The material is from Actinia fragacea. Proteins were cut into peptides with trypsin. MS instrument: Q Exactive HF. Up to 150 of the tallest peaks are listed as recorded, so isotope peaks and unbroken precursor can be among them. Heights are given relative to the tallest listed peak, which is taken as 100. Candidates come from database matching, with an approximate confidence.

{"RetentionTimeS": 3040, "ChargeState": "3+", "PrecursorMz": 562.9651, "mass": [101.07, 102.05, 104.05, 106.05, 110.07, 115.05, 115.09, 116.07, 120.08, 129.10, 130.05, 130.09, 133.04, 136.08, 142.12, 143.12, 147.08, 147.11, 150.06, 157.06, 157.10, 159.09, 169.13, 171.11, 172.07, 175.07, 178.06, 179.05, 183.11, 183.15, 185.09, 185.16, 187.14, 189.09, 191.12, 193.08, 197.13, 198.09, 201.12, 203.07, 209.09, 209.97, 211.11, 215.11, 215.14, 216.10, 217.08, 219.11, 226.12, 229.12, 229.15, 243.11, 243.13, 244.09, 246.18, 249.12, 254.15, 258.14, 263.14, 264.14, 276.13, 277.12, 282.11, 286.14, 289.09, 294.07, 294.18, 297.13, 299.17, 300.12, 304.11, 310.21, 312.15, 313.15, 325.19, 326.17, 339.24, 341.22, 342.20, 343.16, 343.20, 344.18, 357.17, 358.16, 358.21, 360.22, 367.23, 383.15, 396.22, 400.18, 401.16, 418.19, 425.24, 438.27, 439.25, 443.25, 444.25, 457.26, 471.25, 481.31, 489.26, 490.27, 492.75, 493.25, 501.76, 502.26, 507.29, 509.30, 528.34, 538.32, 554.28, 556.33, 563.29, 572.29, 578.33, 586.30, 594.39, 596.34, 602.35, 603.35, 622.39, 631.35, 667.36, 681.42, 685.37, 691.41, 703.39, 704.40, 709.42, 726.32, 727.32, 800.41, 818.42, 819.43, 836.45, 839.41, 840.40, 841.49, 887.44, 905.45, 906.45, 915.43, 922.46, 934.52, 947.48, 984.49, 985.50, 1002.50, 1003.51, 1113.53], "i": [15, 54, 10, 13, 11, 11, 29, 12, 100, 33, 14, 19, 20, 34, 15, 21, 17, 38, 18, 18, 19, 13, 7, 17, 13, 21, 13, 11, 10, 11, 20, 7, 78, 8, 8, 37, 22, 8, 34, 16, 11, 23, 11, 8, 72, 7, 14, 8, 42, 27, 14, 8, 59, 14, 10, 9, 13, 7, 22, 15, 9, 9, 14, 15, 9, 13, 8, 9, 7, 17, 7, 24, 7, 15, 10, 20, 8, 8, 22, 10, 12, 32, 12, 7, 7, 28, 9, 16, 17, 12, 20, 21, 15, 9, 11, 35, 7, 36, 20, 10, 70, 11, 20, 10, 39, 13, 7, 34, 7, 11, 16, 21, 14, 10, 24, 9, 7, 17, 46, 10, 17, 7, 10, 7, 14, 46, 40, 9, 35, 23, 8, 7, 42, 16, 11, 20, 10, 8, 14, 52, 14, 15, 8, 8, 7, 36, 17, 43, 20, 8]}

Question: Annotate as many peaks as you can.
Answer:
102.05  E immonium
129.10  y1-H2O
130.09  y1-NH3
147.11  y1
187.14  a2
197.13  b2-H2O
215.14  b2
229.15  y2-NH3
246.18  y2
282.11  PSD-H2O internal
300.12  PSD internal
304.11  SDT internal
310.21  b3-H2O
326.17  VEP internal
342.20  LEV internal
343.16  ENV internal
343.20  y3-NH3
344.18  TLE internal
357.17  IEN internal
358.16  EVE internal
360.22  y3
401.16  PSDT internal
439.25  b4-H2O
443.25  TLEV internal
444.25  TLEV internal iso1
457.26  b4
471.25  y4-H2O
489.26  y4
490.27  y4 iso1
492.75  y9-H2O++
493.25  y9-H2O++ iso1
501.76  y9++
502.26  y9++ iso1
528.34  a5
538.32  b5-H2O
556.33  b5
602.35  y5
603.35  y5 iso1
667.36  b6-H2O
685.37  b6
703.39  y6
704.40  y6 iso1
800.41  y7-H2O
818.42  y7
819.43  y7 iso1
887.44  y8-H2O
905.45  y8
906.45  y8 iso1
1002.50  y9
1003.51  y9 iso1
1113.53  y10-H2O

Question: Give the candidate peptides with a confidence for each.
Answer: ITLEVEPSDTIENVK
Confidence: very high